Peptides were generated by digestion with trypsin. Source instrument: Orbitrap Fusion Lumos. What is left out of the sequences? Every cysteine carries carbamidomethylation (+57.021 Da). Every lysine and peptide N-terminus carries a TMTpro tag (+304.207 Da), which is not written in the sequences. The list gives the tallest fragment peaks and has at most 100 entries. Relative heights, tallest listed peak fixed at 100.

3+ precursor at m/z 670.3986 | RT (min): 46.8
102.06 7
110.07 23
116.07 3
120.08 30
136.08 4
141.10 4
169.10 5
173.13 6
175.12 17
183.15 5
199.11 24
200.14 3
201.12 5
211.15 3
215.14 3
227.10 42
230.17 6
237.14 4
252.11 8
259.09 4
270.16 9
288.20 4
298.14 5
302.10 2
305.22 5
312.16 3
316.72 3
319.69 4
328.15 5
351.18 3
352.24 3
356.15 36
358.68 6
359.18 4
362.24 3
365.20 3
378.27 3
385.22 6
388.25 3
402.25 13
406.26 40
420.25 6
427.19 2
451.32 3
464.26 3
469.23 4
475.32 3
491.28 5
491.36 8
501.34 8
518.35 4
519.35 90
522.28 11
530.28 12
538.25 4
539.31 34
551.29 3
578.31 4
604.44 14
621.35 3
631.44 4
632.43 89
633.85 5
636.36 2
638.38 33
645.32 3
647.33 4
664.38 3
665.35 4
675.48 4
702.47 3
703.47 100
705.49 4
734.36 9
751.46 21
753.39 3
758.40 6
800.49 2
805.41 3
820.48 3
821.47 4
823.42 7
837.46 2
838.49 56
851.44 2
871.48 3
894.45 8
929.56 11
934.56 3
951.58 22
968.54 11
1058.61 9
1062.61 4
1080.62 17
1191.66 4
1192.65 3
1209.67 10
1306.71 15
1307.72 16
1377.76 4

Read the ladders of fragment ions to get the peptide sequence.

With m/z 670.3986 and charge 3+, the precursor has a neutral mass of 2008.174 Da.

y ladder, starting at 19.018 for water plus a proton, read from the C-terminus:
y1 175.12: +156.10 = R
y2 288.20: +113.08 = L/I
y3 402.25: +114.05 = N
y4 539.31: +137.06 = H
y5 638.38: +99.07 = V
y6 751.46: +113.08 = L/I
y7 838.49: +87.03 = S
y8 951.58: +113.09 = L/I
y9 1080.62: +129.04 = E
y10 1209.67: +129.05 = E
y11 1306.71: +97.04 = P
y12 1377.76: +71.05 = A
Last y ion to MH+: 631.42 = a gap that this step does not resolve

The b ladder begins at 1.007 (a proton) and is read from the N-terminus:
b1 406.26: +405.25 = T with the terminal +304.21
b2 519.35: +113.09 = L/I
b3 632.43: +113.08 = L/I
b4 703.47: +71.04 = A
b6 929.56: +226.09 = perhaps E + P (order unknown)
b7 1058.61: +129.05 = E

Record: peptide TLIAPEELSLVHNLR, matched; mass 2008.164 Da, calculated. The masses do not tell L from I, so that choice is not read from the ladders.

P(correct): 99%
Interpreted peaks: b4+ (703.47), b2+ (519.35), b3+ (632.43), y7+ (838.49), internal PE (227.10), b1+ (406.26), internal PEE (356.15), y4+ (539.31), y5+ (638.38), internal PE-CO (199.11), imm(H) (110.07), y8+ (951.58), y6+ (751.46), y9+ (1080.62), y1+ (175.12), y11+ 13C (1307.72), y11+ (1306.71), a3+ (604.44), y3+ (402.25), b6+ (929.56), y4-NH3+ (522.28), y10+ (1209.67), y4++ (270.16), b7+ (1058.61), a2+ (491.36), internal HN (252.11), b2-H2O+ (501.34), imm(E) (102.06), y3-NH3+ (385.22), internal LS-CO (173.13), cleaved tag (305.22), internal AP (169.10), internal APE (298.14), internal LS (201.12), y7-NH3+ (821.47), y2+ (288.20), internal PEEL (469.23), y9-H2O+ (1062.61), internal EE (259.09), y12+ (1377.76), internal AP-CO (141.10), y5++ (319.69), internal VH (237.14), a1+ (378.27), internal HNL (365.20), internal VHN (351.18), y5-NH3+ (621.35), y7-H2O+ (820.48), internal LVHN (464.26), y8-NH3+ (934.56), internal APEE (427.19)
Further peaks fit a co-eluting peptide: DASSSAAFPILDHFAR, 3+, precursor 670.35. Ions: b2+ (491.28), y4+ (530.28), b3+ (578.31), b4+ (665.35), y6+ (758.40), b6+ (823.42), y7+ (871.48), b7+ (894.45), y8+ (968.54)